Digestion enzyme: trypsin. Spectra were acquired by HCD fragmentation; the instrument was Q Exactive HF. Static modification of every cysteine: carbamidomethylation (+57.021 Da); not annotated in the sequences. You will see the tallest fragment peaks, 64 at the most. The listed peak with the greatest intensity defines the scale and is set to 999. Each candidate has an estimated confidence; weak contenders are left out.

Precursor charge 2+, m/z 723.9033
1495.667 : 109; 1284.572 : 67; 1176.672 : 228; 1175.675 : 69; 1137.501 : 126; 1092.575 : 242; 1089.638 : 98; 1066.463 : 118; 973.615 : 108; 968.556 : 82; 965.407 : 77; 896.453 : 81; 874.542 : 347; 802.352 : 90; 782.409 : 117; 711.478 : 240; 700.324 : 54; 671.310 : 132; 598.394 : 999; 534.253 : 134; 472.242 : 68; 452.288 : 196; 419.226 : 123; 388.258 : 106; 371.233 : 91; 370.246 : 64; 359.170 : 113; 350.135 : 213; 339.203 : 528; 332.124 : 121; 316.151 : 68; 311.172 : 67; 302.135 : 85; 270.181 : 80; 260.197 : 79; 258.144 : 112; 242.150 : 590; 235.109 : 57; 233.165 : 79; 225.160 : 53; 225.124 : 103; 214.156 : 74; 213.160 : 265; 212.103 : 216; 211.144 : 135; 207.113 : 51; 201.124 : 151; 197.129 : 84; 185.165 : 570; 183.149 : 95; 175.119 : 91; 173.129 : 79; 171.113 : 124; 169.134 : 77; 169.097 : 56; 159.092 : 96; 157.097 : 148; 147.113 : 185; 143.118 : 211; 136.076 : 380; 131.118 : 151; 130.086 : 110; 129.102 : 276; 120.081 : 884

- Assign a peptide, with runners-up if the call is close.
  LQIPVNPYEVFK 0.99

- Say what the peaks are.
  - 120.08: Imm-F
- 129.10: y1-H2O
- 130.09: y1-NH3
- 136.08: Imm-Y
- 147.11: y1
- 214.16: a2
- 225.12: b2-NH3
- 242.15: b2
- 311.17: int(PVN)
- 339.20: int(QIP)
- 452.29: b4
- 782.41: y6
- 896.45: y7
- 1092.58: y9
Probably mixed in: VGISDVYLPLQIK/2 at m/z 722.92, with b2 157.10, y2 260.20, b3 270.18, y3 388.26, b5 472.24, y5 598.39, y6 711.48, y7 874.54, y8 973.62, y10 1175.68